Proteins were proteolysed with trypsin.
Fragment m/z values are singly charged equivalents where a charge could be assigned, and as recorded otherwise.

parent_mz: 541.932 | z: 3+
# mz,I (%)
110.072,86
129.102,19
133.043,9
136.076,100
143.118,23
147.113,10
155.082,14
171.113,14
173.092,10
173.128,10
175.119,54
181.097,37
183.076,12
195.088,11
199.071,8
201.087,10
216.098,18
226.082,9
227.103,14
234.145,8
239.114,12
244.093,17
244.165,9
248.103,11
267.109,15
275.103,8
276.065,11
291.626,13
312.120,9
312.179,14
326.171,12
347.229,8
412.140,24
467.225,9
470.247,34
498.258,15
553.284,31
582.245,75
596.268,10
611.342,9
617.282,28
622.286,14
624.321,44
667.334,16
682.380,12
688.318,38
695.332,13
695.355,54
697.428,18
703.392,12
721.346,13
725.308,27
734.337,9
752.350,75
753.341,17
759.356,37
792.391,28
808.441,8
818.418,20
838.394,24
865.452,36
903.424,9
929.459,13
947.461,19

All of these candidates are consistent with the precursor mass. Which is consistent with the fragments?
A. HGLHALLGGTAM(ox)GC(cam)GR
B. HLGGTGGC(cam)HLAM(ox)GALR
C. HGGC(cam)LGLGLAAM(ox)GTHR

C

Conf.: 99%
Marked peaks:
110.072  H immonium
133.043  C(cam) immonium
175.119  y1
195.088  b2
291.626  b6++
312.179  y2
412.140  b4
470.247  y4
553.284  y5-CH4SO
582.245  b6
617.282  y5
624.321  y6-CH4SO
667.334  a7
688.318  y6
695.332  b7
695.355  y7-CH4SO
734.337  b8-H2O
752.350  b8
759.356  y7
808.441  y8-CH4SO
929.459  y9